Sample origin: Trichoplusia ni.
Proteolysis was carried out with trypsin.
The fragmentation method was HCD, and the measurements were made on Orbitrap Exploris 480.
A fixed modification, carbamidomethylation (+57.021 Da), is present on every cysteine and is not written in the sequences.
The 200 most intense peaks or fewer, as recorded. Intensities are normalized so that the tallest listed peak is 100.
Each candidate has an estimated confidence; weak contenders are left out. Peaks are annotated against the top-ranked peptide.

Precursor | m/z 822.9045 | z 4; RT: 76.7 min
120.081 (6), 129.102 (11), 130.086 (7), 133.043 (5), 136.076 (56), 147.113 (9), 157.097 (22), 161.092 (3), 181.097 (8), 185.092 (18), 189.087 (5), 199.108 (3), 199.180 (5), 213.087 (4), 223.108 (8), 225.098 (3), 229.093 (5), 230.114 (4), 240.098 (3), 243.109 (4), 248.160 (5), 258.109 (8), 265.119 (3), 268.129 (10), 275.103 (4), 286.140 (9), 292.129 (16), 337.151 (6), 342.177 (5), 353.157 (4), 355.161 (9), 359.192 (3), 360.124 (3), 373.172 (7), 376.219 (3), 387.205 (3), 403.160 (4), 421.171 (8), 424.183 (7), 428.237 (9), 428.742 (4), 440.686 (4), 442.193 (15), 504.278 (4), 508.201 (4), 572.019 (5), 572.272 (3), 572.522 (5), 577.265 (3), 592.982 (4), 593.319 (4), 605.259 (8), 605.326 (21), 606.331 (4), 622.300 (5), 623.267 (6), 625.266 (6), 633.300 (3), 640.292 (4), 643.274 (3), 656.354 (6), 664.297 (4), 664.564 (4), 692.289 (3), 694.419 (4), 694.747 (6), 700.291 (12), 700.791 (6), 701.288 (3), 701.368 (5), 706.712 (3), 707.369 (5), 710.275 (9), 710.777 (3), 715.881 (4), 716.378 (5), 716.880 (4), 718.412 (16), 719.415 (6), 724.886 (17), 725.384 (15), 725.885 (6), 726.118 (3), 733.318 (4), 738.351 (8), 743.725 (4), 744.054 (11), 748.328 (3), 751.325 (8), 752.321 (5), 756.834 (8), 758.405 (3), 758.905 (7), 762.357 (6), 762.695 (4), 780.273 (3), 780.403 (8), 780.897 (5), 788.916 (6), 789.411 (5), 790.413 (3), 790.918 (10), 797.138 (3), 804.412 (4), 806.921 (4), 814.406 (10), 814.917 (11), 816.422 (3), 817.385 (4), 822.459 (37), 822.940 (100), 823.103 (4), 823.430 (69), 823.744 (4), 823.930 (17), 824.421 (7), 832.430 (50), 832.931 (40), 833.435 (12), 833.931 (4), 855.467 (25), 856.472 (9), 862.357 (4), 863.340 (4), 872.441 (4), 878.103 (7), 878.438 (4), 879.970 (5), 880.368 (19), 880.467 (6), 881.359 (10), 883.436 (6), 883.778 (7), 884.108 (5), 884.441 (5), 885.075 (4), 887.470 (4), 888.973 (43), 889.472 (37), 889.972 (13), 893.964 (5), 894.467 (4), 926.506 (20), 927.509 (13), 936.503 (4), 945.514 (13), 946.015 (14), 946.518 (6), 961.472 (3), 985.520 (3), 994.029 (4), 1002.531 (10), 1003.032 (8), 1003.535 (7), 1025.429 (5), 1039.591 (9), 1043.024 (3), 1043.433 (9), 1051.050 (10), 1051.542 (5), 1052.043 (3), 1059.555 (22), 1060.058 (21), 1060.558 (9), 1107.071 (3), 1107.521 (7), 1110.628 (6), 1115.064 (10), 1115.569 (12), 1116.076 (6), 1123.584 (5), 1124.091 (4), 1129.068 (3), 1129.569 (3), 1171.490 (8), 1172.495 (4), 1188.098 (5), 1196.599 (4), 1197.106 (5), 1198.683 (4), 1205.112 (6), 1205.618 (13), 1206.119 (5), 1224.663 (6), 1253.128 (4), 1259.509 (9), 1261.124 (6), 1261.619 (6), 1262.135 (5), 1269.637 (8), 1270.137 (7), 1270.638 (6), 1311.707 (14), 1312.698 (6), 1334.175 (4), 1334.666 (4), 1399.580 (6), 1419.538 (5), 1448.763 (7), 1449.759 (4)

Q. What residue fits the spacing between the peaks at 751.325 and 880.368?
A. The interval measures 129.043 and matches glutamate (E), residue mass 129.043.

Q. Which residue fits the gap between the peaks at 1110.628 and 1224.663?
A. The residue mass of asparagine (N) is 114.043, which matches the gap of 114.035.

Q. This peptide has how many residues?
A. It has 29 residues.

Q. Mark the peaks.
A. 147.113 (y1), 248.160 (y2), 376.219 (y3), 504.278 (y4), 605.326 (y5), 718.412 (y6), 855.467 (y7), 428.237 (y7^2), 926.506 (y8), 1039.591 (y9), 1110.628 (y10), 1224.663 (y11), 1311.707 (y12), 656.354 (y12^2), 1448.763 (y13), 724.886 (y13^2), 788.916 (y14^2), 832.430 (y15^2), 888.973 (y16^2), 592.982 (y16^3), 945.514 (y17^2), 1002.531 (y18^2), 1059.555 (y19^2), 706.712 (y19^3), 1123.584 (y20^2), 1205.112 (y21^2), 1269.637 (y22^2), 185.092 (b2), 286.140 (b3), 373.172 (b4), 623.267 (b6), 751.325 (b7), 880.368 (b8), 1043.433 (b9), 1171.490 (b10), 1399.580 (b12), 129.102 (y1-18), 130.086 (y1-17), 359.192 (y3-17), 715.881 (y13-18^2), 780.403 (y14-17^2), 879.970 (y16-18^2), 936.503 (y17-18^2), 994.029 (y18-17^2), 1051.050 (y19-17^2), 1115.064 (y20-17^2), 1196.599 (y21-17^2), 1261.124 (y22-17^2), 268.129 (b3-18), 355.161 (b4-18), 442.193 (b5-18), 605.259 (b6-18), 733.318 (b7-18), 862.357 (b8-18), 863.340 (b8-17), 1025.429 (b9-18), 157.097 (a2), 161.092 (int(TS-28)), 181.097 (int(PT-18)), 189.087 (int(TS)), 199.108 (int(PT)), 225.098 (int(HS)), 229.093 (int(NN)), 230.114 (int(TQ)), 240.098 (int(QE-18)), 243.109 (int(QN)), 258.109 (int(QE)), 292.129 (int(YQ)), 342.177 (int(NNL)), 353.157 (int(SQH)), 403.160 (int(YQE-18)), 421.171 (int(YQE)), 508.201 (int(SYQE)), 664.297 (int(PTSSYQ)), 136.076 (Imm-Y), 428.742 (y7^2+i), 593.319 (y16^3+i), 606.331 (y5+i), 716.378 (y13-18^2+i), 716.880 (y13-18^2+2i), 719.415 (y6+i), 725.384 (y13^2+i), 725.885 (y13^2+2i), 752.321 (b7+i), 780.897 (y14-17^2+i), 789.411 (y14^2+i), 832.931 (y15^2+i), 833.435 (y15^2+2i), 833.931 (y15^2+3i), 856.472 (y7+i), 880.467 (y16-18^2+i), 889.472 (y16^2+i), 889.972 (y16^2+2i), 927.509 (y8+i), 946.015 (y17^2+i), 946.518 (y17^2+2i), 1003.032 (y18^2+i), 1003.535 (y18^2+2i), 1060.058 (y19^2+i), 1060.558 (y19^2+2i), 1115.569 (y20-17^2+i), 1116.076 (y20-17^2+2i), 1124.091 (y20^2+i), 1172.495 (b10+i), 1197.106 (y21-17^2+i), 1205.618 (y21^2+i), 1206.119 (y21^2+2i), 1261.619 (y22-17^2+i), 1270.137 (y22^2+i), 1270.638 (y22^2+2i), 1449.759 (y13+i)

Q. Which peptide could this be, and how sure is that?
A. SPTSSYQEYQNNLISQHSNAIAHLTQQTK
Estimated probability: 98%
Could also be: none found

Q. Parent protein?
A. Calcium homeostasis endoplasmic reticulum protein-like isoform X1 (LOC113502526, A0A7E5WGV3), residues 325 to 353; it is shared, with other genes numbering 1.

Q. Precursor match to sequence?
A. Computed m/z 822.9025, giving +2.5 ppm error.